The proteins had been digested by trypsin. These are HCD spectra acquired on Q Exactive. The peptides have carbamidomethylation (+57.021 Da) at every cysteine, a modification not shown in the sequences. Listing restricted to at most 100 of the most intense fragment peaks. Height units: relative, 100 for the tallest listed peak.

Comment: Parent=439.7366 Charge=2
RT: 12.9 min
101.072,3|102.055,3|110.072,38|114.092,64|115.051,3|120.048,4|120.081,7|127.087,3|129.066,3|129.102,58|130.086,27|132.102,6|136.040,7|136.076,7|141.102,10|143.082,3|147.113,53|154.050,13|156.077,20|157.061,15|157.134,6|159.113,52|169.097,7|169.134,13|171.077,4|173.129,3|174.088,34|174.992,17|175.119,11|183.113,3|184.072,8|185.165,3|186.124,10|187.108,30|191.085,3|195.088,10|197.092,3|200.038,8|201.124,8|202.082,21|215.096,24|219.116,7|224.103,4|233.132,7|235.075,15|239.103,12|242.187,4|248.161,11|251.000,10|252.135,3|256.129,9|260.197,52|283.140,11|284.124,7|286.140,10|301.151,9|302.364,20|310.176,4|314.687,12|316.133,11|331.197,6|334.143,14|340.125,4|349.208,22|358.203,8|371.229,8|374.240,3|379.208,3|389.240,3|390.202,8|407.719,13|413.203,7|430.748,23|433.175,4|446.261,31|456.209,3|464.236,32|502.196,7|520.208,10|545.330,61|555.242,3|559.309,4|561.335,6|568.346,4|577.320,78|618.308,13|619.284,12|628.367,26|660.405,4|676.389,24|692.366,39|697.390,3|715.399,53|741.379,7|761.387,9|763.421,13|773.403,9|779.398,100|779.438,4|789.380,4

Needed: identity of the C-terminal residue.
Lysine (K)

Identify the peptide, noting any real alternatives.
VSM[Oxidation]VGEIK
Probability correct: 0.99

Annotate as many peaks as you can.
102.055 = imm(E) | 129.102 = y1-18 | 130.086 = y1-17 | 147.113 = y1 | 159.113 = a2 | 169.097 = b2-18 | 187.108 = b2 | 242.187 = y2-18 | 260.197 = y2 | 286.140 = internal VGE | 316.133 = b3-18 | 334.143 = b3 | 358.203 = y7-64^2+ | 371.229 = y3-18 | 389.240 = y3 | 390.202 = y7^2+ | 433.175 = internal M[Oxidation]VGE | 446.261 = y4 | 545.330 = y5 | 628.367 = y6-64 | 692.366 = y6 | 715.399 = y7-64 | 761.387 = y7-18 | 779.398 = y7